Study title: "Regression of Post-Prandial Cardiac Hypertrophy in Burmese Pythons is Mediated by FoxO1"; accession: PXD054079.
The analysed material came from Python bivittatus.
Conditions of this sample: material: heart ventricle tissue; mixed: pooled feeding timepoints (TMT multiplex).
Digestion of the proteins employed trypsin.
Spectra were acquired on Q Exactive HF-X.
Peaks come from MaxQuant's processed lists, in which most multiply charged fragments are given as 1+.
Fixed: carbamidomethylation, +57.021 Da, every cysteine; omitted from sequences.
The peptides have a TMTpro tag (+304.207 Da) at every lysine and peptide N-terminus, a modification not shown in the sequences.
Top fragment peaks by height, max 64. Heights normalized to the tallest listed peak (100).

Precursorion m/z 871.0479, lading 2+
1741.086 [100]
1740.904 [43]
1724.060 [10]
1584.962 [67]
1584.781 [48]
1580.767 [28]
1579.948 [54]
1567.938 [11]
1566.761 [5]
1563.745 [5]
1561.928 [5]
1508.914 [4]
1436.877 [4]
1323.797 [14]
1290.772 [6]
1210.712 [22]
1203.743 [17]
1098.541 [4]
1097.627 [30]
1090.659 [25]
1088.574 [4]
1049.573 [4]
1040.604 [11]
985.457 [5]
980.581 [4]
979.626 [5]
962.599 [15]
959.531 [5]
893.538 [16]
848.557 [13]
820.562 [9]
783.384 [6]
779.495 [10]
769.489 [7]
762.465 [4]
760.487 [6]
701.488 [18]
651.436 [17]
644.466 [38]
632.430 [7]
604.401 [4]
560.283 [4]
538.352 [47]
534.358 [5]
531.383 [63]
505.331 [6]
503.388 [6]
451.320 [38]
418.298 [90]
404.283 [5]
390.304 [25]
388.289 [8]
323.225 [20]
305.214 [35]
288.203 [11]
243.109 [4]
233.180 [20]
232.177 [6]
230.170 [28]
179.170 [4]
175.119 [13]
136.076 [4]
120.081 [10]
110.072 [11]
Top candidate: LILGFNQISK [very high]
Calculated monoisotopic mass: 1740.0795 Da
Error: +1.0 ppm
Share of listed intensity explained: 58%
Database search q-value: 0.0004
Source protein: Osteomodulin (OMD, A0A9F5IXR2)
Protein's organism: Python bivittatus
Observed mass: 1740.081 Da
Order taken from the database: none
Peaks accounted for:
451.320  y1
538.352  y2
651.436  y3
779.495  y4
893.538  y5
1040.604  y6
1097.627  y7
1210.712  y8
1323.797  y9
418.298  b1
531.383  b2
644.466  b3
701.488  b4
848.557  b5
962.599  b6
1090.659  b7
1203.743  b8
1290.772  b9
762.465  y4-NH3
390.304  a1
503.388  a2
820.562  a5
1741.086  prec
243.109  int(NQ)
120.081  immonium F
305.214  cleaved tag